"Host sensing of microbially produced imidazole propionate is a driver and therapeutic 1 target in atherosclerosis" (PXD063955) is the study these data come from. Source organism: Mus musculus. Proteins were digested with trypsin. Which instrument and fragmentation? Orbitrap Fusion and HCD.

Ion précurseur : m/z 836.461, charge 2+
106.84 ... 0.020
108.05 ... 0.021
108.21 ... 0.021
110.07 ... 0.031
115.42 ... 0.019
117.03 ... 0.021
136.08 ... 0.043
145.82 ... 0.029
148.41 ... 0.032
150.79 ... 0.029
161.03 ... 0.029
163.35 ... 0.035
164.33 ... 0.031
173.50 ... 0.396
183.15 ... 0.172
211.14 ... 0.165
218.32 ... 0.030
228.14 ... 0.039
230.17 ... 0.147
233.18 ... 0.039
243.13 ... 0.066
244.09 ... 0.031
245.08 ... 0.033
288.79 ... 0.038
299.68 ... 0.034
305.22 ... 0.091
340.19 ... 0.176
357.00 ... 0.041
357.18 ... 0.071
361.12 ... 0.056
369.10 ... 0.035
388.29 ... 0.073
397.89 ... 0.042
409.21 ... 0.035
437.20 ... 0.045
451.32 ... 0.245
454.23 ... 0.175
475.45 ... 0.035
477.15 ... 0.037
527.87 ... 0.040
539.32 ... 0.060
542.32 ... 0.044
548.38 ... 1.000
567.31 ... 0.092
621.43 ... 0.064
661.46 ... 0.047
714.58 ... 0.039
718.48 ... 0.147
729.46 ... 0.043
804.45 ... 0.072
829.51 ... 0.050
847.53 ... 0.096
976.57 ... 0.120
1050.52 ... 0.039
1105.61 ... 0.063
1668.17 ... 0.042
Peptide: PLENLEEEGLPK(+304.21) [0.99]
Chemical formula: C68[13C]7H123N15[15N]2O25 | Calculated mass: 1670.9052 Da | Share of listed intensity explained: 62% | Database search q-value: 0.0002 | Taxon: Mus musculus | Stretches of unproven order: P1-L2
Ion assignments: 451.32 = y1 | 548.38 = y2 | 661.46 = y3 | 718.48 = y4 | 847.53 = y5 | 976.57 = y6 | 1105.61 = y7 | 211.14 = b2 | 340.19 = b3 | 454.23 = b4 | 567.31 = b5 | 829.51 = y5-H2O | 437.20 = b4-NH3 | 183.15 = a2 | 539.32 = a5 | 228.14 = int. NL | 243.13 = int. LE | 244.09 = int. EN | 357.18 = int. LEN | 305.22 = tag ion